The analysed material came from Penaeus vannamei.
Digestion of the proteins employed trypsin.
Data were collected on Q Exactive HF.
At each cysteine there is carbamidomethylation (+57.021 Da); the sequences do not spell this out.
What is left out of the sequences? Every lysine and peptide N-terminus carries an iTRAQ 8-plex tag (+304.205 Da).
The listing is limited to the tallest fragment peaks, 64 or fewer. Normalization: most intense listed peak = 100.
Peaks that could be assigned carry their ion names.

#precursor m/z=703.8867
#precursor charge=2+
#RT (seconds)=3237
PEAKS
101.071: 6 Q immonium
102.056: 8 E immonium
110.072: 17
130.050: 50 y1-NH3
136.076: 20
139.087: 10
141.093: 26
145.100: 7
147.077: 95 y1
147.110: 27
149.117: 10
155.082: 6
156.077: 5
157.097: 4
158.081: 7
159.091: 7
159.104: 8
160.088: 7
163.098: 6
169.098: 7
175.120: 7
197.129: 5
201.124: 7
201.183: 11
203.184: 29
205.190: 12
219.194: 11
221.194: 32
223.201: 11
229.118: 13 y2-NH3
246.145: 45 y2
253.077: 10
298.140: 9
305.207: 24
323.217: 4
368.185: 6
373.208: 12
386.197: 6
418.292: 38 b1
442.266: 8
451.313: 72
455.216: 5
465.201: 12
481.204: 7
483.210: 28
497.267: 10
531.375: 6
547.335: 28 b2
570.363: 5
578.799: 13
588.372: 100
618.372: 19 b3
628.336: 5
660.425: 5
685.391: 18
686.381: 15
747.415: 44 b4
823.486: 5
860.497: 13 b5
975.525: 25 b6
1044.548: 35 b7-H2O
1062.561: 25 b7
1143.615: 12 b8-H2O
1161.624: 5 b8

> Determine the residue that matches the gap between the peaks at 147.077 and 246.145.
The gap equals 99.068 and corresponds to valine (V), which has a residue mass of 99.068.

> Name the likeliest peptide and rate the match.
{"LEAELDSVVQ": "secure"}

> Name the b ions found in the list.
b1, b2, b3, b4, b5, b6, b7 and b8.